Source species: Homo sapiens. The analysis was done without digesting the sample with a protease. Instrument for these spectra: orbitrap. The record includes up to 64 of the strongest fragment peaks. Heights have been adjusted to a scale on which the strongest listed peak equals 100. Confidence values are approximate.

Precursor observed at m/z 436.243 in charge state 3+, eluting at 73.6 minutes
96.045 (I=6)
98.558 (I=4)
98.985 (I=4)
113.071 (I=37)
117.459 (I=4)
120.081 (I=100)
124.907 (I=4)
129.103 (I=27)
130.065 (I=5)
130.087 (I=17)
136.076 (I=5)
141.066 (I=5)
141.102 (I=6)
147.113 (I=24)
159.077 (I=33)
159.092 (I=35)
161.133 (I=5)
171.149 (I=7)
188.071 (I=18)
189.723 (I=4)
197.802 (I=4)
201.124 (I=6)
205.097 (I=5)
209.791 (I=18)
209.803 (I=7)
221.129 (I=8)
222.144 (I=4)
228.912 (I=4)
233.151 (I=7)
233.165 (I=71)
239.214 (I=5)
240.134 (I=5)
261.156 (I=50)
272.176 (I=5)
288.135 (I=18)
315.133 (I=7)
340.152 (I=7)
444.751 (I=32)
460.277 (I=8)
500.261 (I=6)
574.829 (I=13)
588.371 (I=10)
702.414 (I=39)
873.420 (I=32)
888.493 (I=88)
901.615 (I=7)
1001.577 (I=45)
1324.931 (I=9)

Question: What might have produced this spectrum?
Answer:
1. GTFIWNKALEK: secure, 99%

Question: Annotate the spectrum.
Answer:
- immonium F, 120.081
- y1-H2O, 129.103
- y1-NH3, 130.087
- b2-H2O, 141.066
- y1, 147.113
- b2, 159.077
- immonium W, 159.092
- b3-H2O, 288.135
- y7²⁺, 444.751
- y4, 460.277
- internal WNKA, 500.261
- y9²⁺, 574.829
- y5, 588.371
- y6, 702.414
- y7, 888.493
- y8, 1001.577

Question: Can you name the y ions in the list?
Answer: y1, y4, y5, y6, y7, y8 and y9.

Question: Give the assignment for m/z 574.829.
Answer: The signal at m/z 574.829 corresponds to y9²⁺, namely the last 9 residues (FIWNKALEK), charge 2+.

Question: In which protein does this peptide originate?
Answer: Splicing factor Cactin (CACTIN, Q8WUQ7), residues 208 to 218.

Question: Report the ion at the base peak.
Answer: Ion: immonium F. m/z: 120.081. Corresponds to the immonium ion of phenylalanine.